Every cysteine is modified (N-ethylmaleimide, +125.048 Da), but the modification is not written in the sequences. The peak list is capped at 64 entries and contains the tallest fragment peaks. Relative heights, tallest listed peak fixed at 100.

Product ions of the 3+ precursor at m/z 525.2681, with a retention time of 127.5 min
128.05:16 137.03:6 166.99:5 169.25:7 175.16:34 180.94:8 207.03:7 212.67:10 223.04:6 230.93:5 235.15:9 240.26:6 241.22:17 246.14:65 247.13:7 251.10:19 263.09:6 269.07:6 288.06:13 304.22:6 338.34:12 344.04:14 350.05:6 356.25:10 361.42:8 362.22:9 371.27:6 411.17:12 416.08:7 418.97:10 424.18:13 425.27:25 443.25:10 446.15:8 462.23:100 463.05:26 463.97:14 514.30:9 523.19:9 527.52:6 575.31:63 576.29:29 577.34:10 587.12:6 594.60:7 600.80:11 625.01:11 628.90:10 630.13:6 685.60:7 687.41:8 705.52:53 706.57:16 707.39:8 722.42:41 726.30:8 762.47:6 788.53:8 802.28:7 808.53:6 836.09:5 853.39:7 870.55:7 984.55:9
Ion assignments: 175.16 -> y1 +R | 246.14 -> y2 +A | 462.23 -> y4 +TD | 575.31 -> y5 +L | 722.42 -> y6 +F | 984.55 -> y8 +DF | 269.07 -> b2 +[Acetyl]-LL | 356.25 -> b3 +S | 443.25 -> b4 +S | 600.80 -> y10-H2O++ | 251.10 -> b2-H2O | 425.27 -> b4-H2O | 128.05 -> a1 | 241.22 -> a2 | 463.05 -> y4 13C | 576.29 -> y5 13C
Putative peptide: [Acetyl]-LLSSFDFFLTDAR
Certainty: strong, 90%
Matched intensity: 52%; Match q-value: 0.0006; From protein: Ribosomal L1 domain-containing protein 1 (RSL1D1, O76021)

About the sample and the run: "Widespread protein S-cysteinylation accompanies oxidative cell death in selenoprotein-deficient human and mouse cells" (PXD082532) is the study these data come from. The study covers Homo sapiens and Mus musculus. The sample: extract: in-gel tryptic digest. Cleavage enzyme: trypsin. Mass spectrometer Orbitrap Fusion Lumos, fragmentation HCD. Fragment m/z values are accurate only to about 0.5.